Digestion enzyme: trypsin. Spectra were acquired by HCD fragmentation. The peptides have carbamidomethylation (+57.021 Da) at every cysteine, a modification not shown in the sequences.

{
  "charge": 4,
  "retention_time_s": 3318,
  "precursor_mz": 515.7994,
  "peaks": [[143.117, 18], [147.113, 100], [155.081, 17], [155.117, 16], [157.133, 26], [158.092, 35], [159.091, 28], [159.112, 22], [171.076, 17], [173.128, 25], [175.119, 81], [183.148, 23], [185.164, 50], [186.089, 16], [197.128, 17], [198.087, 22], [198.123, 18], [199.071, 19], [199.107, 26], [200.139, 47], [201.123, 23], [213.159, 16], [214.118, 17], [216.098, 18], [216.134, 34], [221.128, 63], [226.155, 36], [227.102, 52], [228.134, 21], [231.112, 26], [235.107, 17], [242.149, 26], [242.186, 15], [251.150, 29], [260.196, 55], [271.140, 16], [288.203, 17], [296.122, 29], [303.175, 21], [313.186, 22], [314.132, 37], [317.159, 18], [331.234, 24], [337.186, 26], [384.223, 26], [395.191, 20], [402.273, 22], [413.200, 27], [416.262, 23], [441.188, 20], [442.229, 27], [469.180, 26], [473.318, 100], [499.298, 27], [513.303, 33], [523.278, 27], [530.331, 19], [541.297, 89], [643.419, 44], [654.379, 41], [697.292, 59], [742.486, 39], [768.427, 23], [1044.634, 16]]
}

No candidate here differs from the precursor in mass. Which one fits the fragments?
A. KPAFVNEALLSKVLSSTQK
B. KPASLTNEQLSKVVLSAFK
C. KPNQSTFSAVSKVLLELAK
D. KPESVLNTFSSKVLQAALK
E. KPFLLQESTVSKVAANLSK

It's D: KPESVLNTFSSKVLQAALK.

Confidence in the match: 0.99
Peak identities: 147.11 y1, 260.20 y2, 331.23 y3, 402.27 y4, 530.33 y5, 643.42 y6, 742.49 y7, 1044.63 y10, 226.16 b2, 442.23 b4, 541.30 b5, 654.38 b6, 768.43 b7, 242.19 y2-18, 513.30 y5-17, 337.19 b3-18, 523.28 b5-18, 271.14 int QAA, 296.12 int PES-18, 313.19 int LQA, 314.13 int PES, 384.22 int LQAA, 413.20 int PESV